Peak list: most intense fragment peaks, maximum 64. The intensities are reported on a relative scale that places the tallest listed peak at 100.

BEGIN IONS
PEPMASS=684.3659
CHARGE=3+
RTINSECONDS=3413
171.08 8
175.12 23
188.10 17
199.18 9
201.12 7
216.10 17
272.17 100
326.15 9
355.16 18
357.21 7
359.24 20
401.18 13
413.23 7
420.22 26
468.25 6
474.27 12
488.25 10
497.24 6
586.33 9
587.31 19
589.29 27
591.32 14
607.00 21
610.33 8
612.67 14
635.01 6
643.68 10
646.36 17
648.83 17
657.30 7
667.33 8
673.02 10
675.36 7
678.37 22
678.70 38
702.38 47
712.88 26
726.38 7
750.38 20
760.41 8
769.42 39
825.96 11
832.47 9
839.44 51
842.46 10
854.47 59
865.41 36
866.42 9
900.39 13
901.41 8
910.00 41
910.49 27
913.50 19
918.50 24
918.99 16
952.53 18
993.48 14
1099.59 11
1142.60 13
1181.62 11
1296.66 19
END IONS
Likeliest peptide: NTQGILKDTQLHLDDALR - almost certain
Chemical formula: C87H147N27O30
Error: -2.4 ppm
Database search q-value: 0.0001
Order taken from the database: T9-Q10, A16-L17
Fragment matches: 854.47: y15 2+; 839.44: y7; 702.38: y6; 910.00: y16-NH3 2+; 769.42: y13 2+; 678.70: parent-NH3 3+; 589.29: y5; 712.88: y12 2+; 420.22: y7 2+; 918.50: y16 2+; 175.12: y1; 678.37: parent-H2O 3+; 359.24: y3; 1296.66: y11; 952.53: y8; 188.10: a2; 646.36: y17 3+; 648.83: y11 2+; 216.10: b2; 591.32: y10 2+; 612.67: y16 3+; 401.18: b4; 474.27: y4; 1181.62: y10; 825.96: y14 2+; 326.15: b3-H2O; 760.41: y13-H2O 2+; 610.33: b6-NH3; 675.36: b12 2+; 357.21: int(LKD); 497.24: b5-NH3; 468.25: y8-NH3 2+

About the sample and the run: Source species: Mus musculus. Sample conditions: material: tibialis anterior muscle (pooled); extract: diGly (K-ε-GG) ubiquitin remnant peptide enrichment. The proteins were cleaved with trypsin. The instrument in this experiment was Orbitrap Fusion Lumos; ions were fragmented by HCD.